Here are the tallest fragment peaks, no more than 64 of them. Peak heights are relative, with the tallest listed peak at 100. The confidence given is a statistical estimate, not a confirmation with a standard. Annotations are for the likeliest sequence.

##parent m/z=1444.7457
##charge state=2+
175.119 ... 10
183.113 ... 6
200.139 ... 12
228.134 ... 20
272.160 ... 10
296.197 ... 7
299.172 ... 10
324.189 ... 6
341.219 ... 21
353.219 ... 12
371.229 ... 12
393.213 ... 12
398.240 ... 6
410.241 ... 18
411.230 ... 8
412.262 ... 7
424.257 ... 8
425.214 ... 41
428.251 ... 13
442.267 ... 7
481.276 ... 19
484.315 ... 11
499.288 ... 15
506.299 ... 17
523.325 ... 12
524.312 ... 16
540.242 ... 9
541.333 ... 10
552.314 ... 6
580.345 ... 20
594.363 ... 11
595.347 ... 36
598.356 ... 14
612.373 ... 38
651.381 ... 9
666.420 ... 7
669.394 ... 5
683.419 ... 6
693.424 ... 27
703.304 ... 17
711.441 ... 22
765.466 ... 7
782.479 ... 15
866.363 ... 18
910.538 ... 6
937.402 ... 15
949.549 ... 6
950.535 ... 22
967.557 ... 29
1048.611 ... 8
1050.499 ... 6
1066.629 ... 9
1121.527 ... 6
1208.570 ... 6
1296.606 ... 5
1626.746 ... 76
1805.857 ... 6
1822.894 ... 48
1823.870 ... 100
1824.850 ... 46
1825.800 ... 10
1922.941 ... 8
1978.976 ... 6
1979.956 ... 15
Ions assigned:
175.119  y1
425.214  y3
540.242  y4
703.304  y5
866.363  y6
937.402  y7
1050.499  y8
1121.527  y9
1208.570  y10
1626.746  y14
228.134  b2
341.219  b3
428.251  b4
541.333  b5
612.373  b6
711.441  b7
782.479  b8
910.538  b9
967.557  b10
1066.629  b11
1805.857  y16-NH3
324.189  b3-NH3
410.241  b4-H2O
523.325  b5-H2O
524.312  b5-NH3
594.363  b6-H2O
595.347  b6-NH3
693.424  b7-H2O
949.549  b10-H2O
950.535  b10-NH3
1048.611  b11-H2O
200.139  a2
272.160  internal SLA
296.197  internal VPV
299.172  internal VAQ
353.219  internal GVPV
371.229  internal SLAV
Likeliest peptide: QVISLAVAQGVPVPSFSSALAYYDSYR
Estimated probability: 99%
Close rivals: n/a
Modified residues: none
Formula: C133H202N32O40
Mass error: +0.4 ppm
Bond coverage: 20 of 26
Source protein: 6-phosphogluconate dehydrogenase, NADP(+)-dependent, decarboxylating (gndA, P80859)
Protein positions: 407-433
Observed mass: 2887.477 Da
Order not shown by the fragments: Q1-V2, P12-V13, P14-S17, S25-Y26

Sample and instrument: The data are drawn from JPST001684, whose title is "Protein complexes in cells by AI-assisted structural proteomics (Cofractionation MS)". This one is from Bacillus subtilis subsp. subtilis str. 168. Conditions of this sample: strain: 168. Proteins were subjected to digestion with trypsin. What were the spectra measured on? Q Exactive.